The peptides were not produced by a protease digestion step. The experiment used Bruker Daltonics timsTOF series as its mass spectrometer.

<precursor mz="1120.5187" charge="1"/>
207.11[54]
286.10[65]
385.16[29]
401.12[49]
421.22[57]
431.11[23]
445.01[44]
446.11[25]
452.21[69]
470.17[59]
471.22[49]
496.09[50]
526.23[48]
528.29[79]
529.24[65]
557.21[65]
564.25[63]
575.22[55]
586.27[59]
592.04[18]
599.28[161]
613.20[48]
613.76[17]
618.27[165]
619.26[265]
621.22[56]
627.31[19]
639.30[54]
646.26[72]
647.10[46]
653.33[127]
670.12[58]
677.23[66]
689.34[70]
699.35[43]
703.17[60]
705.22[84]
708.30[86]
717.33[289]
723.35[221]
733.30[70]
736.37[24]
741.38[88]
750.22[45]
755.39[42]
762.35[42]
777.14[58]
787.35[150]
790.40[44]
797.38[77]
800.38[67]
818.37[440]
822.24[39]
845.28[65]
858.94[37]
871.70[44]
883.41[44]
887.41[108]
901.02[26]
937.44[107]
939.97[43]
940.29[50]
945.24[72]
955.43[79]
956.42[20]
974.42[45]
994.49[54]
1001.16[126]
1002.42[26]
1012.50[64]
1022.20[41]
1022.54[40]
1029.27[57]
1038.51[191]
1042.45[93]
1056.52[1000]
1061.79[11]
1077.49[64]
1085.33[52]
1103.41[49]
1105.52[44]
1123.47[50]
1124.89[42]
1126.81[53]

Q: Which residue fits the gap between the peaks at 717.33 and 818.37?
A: It works out to 101.04, which fits threonine (T) (residue mass 101.05).

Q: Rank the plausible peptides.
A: AYVHM[Oxidation]VTHF (very high)

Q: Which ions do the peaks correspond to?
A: 207.11 -> a2+, 471.22 -> b4+, 618.27 -> b5+, 653.33 -> b6-CH4SO+, 689.34 -> a6+, 717.33 -> b6+, 723.35 -> y6-CH4SO+, 787.35 -> y6+, 800.38 -> b7-H2O+, 818.37 -> b7+, 955.43 -> b8+, 1056.52 -> prec-CH4SO+

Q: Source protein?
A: Bax inhibitor 1 (TMBIM6, P55061), residues 45 to 53.

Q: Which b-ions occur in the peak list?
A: b4, b5, b6, b7 and b8.

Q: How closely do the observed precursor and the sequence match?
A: The computed m/z is 1120.5244; the error is therefore -5.1 ppm.